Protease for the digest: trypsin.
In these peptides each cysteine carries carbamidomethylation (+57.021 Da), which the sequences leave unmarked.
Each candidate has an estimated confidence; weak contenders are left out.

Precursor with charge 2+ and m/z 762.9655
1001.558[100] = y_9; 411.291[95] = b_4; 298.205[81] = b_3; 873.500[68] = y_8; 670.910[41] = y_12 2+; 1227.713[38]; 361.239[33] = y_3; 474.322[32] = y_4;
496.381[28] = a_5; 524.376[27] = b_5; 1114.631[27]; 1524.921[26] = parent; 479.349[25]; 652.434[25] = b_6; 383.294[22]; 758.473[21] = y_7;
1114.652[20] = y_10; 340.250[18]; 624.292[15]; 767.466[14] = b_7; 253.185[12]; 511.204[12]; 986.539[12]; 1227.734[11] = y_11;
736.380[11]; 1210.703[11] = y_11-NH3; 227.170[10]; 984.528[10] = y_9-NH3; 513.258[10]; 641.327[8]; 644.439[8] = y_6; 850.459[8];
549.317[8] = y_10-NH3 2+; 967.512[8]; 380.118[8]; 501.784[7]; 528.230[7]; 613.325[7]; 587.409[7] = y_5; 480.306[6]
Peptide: ALLLLQDNGIITLK
ID confidence: 99%
Other contenders: none
Molecular formula: C70H125N17O20 | Calculated monoisotopic mass: 1523.9287 Da | Explained intensity: 71% | Backbone bonds with an ion: 10 of 13 | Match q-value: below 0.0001